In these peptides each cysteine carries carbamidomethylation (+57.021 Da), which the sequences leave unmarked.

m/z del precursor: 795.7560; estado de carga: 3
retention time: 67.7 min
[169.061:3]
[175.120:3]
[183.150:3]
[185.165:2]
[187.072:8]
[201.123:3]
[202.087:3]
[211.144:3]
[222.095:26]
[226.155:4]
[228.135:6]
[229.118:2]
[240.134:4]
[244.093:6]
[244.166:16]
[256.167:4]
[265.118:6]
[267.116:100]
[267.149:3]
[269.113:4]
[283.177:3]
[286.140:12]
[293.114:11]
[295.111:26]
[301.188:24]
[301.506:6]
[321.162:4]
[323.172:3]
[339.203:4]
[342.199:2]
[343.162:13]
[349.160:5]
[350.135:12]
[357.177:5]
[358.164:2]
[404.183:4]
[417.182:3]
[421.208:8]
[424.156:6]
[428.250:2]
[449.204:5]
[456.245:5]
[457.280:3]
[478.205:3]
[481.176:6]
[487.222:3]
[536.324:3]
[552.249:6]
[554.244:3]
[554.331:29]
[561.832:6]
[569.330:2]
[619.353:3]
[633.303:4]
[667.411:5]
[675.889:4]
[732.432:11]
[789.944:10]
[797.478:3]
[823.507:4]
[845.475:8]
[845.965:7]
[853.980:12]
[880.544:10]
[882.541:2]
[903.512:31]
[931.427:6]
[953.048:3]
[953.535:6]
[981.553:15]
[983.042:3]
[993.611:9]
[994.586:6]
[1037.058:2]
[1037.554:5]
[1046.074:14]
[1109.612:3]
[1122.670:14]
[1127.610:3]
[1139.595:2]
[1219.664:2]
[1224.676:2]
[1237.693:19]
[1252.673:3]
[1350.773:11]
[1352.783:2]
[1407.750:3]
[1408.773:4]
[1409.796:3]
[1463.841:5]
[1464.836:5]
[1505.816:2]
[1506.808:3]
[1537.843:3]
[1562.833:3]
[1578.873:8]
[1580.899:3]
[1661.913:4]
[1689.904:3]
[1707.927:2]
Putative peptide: MYEGVVQDLIDELGRLPGVGPK (almost certain)
PTMs: none
Molecular formula: C106H173N27O33S
Calculated mass: 2384.2410 Da
Bond coverage: 19 of 21
Protein match: Recombination protein RecR (recR, A0ABY6I973)
Location: 1-22
Measured neutral mass: 2384.246 Da
Order not fixed by the main ion series: G18-V19, P21-K22
Peak identities:
- a2, 267.116
- y17++, 903.512
- y6, 554.331
- b2, 295.111
- y3, 301.188
- y12, 1237.693
- y2, 244.166
- y19++, 981.553
- y20++, 1046.074
- y11, 1122.670
- VQD internal, 343.162
- y16++, 853.980
- YEG internal, 350.135
- EGV internal, 286.140
- y14++, 732.432
- YE internal, 293.114
- y13, 1350.773
- y15++, 789.944
- y9, 880.544
- y10, 993.611
- EG internal, 187.072
- y16-NH3++, 845.475
- y15, 1578.873
- b3, 424.156
- QD internal, 244.093
- YE-CO internal, 265.118
- y11++, 561.832
- b4, 481.176
- VQ internal, 228.135
- YEGV internal, 449.204
- y14 M+1, 1464.836
- QDL internal, 357.177
- y20-NH3++, 1037.554
- VQDL internal, 456.245
- y7, 667.411
- y14, 1463.841
- y13++, 675.889
- y2-H2O, 226.155
- GVV internal, 256.167
- y8, 823.507
- LP-CO internal, 183.150
- EG-H2O internal, 169.061
- y18++, 953.048
- y12++, 619.353
- DL-CO internal, 201.123
- y16-NH3, 1689.904
- y21++, 1127.610
- LP internal, 211.144
- y5, 457.280
- y3-H2O, 283.177
- y20-H2O++, 1037.058
- IDE internal, 358.164
- DL internal, 229.118
- y12-H2O, 1219.664

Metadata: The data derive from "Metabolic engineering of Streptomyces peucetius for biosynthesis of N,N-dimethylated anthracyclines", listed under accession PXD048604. This one is from Streptomyces peucetius subsp. caesius. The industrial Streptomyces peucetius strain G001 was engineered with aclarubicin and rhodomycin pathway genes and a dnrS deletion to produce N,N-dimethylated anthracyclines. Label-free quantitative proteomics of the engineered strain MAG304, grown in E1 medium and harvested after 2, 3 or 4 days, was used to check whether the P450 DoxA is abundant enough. Enzyme used for proteolysis: trypsin. Setup: Q Exactive HF, HCD.